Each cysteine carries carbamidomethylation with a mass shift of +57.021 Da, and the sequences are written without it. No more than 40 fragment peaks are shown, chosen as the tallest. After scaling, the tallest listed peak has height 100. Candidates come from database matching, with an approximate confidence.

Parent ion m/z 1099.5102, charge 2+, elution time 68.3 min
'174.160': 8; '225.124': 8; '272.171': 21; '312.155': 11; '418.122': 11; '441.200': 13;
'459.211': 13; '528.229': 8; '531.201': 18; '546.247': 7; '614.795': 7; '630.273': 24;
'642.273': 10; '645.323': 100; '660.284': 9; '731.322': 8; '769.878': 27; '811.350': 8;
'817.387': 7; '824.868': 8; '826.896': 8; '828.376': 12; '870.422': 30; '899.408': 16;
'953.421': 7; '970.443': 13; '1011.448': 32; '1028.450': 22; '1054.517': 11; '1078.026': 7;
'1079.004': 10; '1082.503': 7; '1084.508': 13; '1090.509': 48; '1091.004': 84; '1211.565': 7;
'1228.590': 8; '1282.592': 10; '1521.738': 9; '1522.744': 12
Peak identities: [(225.124, "b2-H2O"), (272.171, "y2"), (312.155, "b3-H2O"), (441.200, "b4-H2O"), (459.211, "b4"), (528.229, "b5-H2O"), (546.247, "b5"), (614.795, "y11 2+"), (642.273, "b6-H2O"), (645.323, "y5"), (660.284, "b6"), (769.878, "y15 2+"), (811.350, "b8-NH3"), (817.387, "y7"), (826.896, "y16 2+"), (828.376, "b8"), (870.422, "y17 2+"), (899.408, "b9"), (953.421, "b10-NH3"), (970.443, "b10"), (1011.448, "y9-NH3"), (1028.450, "y9"), (1090.509, "prec-H2O 2+"), (1091.004, "prec-NH3 2+"), (1211.565, "y11-NH3"), (1228.590, "y11"), (1282.592, "y12-NH3"), (1521.738, "y15-NH3"), (1522.744, "y15-NH3 isotope")]
Best match: (+42.01)-SISESNPAAASLPNGDCGRPR
Reliability: firm
Mods: acetylation on the N-terminus
Formula: C88H144N30O34S
Theoretical neutral mass: 2197.0182 Da
Precursor mass error: -5.6 ppm
Bonds covered: 10 of 20
Source protein: Adenylosuccinate synthetase isozyme 2 (ADSS, V5QSN9)
Residues: 2-22
Observed mass: 2197.006 Da
Residues whose order the peaks leave open: S1-E4, P7-A8, S11-L12, P13-N14, G15-D16, C17-R19, P20-R21

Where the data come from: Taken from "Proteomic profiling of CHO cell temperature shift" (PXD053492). Sample organism: Cricetulus griseus. Sample details: strain: CHO-K1 (monoclonal antibody producing); material: cells; medium: SFM-II; treatment: temperature shift to 31 °C. The digest was prepared with trypsin. Peptides were fragmented with HCD and the spectra were recorded on Orbitrap Eclipse.